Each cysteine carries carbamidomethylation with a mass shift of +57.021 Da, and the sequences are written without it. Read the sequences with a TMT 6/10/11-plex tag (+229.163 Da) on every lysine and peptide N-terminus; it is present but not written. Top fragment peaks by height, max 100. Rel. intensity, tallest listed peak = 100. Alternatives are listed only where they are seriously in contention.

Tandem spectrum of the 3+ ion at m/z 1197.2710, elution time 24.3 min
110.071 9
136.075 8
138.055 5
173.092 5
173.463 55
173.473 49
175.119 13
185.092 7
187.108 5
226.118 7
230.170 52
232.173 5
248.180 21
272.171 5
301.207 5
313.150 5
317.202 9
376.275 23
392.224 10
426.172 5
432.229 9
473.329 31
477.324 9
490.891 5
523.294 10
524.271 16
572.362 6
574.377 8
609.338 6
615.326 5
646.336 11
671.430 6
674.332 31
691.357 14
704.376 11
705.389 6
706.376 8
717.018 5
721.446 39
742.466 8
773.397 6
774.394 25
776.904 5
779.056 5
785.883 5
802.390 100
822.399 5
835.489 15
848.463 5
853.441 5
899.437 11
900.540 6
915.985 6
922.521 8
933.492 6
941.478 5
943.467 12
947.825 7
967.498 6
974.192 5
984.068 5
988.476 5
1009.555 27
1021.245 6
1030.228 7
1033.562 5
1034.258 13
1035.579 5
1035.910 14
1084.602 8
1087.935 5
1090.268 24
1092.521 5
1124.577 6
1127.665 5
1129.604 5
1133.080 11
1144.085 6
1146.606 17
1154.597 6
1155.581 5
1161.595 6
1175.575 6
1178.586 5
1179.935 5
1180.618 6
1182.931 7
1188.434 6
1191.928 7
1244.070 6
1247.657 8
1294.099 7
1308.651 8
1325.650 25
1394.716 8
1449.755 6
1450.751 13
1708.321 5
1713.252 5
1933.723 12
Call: SDNQQPPSIEPTSNTTTITTTHSSNPFTK (confidence 99%)
PTMs: only the fixed ones; Calculated mass: 3588.7949 Da; Error: -1.1 ppm; Matched intensity: 43%; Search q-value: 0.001; Neutral mass: 3588.791 Da; Stretches of unproven order: N3-Q4, P7-E10, P11-N14, T15-I18, P26-F27
Fragment ions:
802.390	b5
230.170	whole tag
721.446	y4
674.332	b4
1009.555	y7
774.394	a5
1325.650	b10
376.275	y1
1146.606	y8
524.271	int. PPSIE
835.489	y5
899.437	b6
646.336	a4
1133.080	y19++
110.071	immonium H
432.229	b2
477.324	y2
317.202	b1
1247.657	y9
922.521	y6
1394.716	y24++
1449.755	y11
1124.577	y19-NH3++
933.492	y15++
426.172	int. HSSN
615.326	y9-H2O++

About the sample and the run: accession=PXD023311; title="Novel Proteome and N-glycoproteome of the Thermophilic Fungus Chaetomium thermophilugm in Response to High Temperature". The sample under study is from Thermochaetoides thermophila. Protease for the digest: trypsin. The instrument was Q Exactive Plus, and the fragmentation method was HCD.